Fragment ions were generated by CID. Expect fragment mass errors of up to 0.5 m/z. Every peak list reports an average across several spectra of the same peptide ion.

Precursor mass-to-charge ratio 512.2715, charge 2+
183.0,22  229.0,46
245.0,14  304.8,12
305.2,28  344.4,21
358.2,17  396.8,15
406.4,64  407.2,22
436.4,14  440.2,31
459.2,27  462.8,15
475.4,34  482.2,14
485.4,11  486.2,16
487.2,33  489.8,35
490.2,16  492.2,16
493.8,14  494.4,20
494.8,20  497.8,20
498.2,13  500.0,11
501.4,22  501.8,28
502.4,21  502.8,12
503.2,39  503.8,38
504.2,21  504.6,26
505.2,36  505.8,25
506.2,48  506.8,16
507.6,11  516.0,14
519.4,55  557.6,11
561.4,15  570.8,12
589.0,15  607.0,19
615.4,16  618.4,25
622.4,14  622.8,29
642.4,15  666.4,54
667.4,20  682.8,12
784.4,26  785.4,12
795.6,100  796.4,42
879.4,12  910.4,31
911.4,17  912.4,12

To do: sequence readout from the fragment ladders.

The uncharged mass of the precursor at m/z 512.2715 (2+) is 1022.528 Da.

y-ion ladder, read starting at the C-terminus, from H2O plus a proton (19.018):
y 305.2: +286.2 = a gap, not read here
y 406.4: +101.2 = T
y 519.4: +113.0 = L/I
y 666.4: +147.0 = F
y 795.6: +129.2 = E
y 910.4: +114.8 = D
Remainder from the last y ion to MH+: 113.1 = L/I

b series, N-terminal end first, starting from the mass of a proton (1.007):
b2 229.0: +228.0 = a gap consistent with D + L/I, or E + V, or M + P, or N + N
b3 358.2: +129.2 = E
b4 505.2: +147.0 = F
b5 618.4: +113.2 = L/I

Combined: LDEFLT[286.2 Da]. These steps give only the mass of each gap. Any L could be I.

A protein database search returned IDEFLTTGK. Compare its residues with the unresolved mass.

- TGK: calculated 286.164, observed 286.2
Total: 1022.528 Da calculated, 1022.528 Da from the precursor.

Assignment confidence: 0.99
Peaks accounted for: 795.6 y7; 406.4 y4; 519.4 y5; 666.4 y6; 229.0 b2; 796.4 y7 iso1; 503.2 p-H2O++; 505.2 b4; 487.2 b4-H2O; 910.4 y8; 305.2 y3; 618.4 b5; 407.2 y4 iso1; 667.4 y6 iso1; 358.2 b3; 911.4 y8 iso1